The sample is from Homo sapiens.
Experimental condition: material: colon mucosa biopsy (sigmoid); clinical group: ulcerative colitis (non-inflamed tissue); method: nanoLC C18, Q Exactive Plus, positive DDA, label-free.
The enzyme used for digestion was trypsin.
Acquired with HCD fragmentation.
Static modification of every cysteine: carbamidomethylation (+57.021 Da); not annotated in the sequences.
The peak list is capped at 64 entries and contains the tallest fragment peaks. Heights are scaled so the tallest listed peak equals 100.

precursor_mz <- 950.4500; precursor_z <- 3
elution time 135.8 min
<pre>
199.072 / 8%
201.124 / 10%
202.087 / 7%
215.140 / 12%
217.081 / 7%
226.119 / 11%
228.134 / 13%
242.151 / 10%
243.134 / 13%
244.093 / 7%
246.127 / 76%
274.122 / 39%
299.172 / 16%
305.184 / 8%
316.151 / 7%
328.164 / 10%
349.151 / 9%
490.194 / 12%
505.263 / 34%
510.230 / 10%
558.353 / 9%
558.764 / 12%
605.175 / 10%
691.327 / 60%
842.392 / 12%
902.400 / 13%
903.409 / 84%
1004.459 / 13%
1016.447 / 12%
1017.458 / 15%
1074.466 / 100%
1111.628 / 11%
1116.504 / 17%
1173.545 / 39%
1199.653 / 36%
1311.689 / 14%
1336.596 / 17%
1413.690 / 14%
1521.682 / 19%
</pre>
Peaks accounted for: y5 = 505.263, y7 +GE = 691.327, y9 +PD = 903.409, y10 +N = 1017.458, y11 +G = 1074.466, y12 +V = 1173.545, y13 +Y = 1336.596, y15 +GQ = 1521.682, b2 +CI = 274.122, b4 +SE = 490.194, b8 = 902.400, b10 +N[Deamidated]V = 1116.504, a2 = 246.127, int SE-H2O = 199.072, int IS = 201.124, int SE = 217.081, int VQ = 228.134, int GEG = 244.093, int VQA = 299.172, int SEV = 316.151, int GQY = 349.151
Best match: CISEVQANN[Deamidated]VVLGQYVGNPDGEGEATK
Conf.: 45%
Other possibilities: CISEVQAN[Deamidated]NVVLGQYVGNPDGEGEATK [20%]; CISEVQANNVVLGQYVGNPDGEGEATK via the M+1 peak [15%]; CISEVQ[Deamidated]ANNVVLGQYVGNPDGEGEATK [10%]
Protein match: Glucose-6-phosphate 1-dehydrogenase (G6PD, P11413)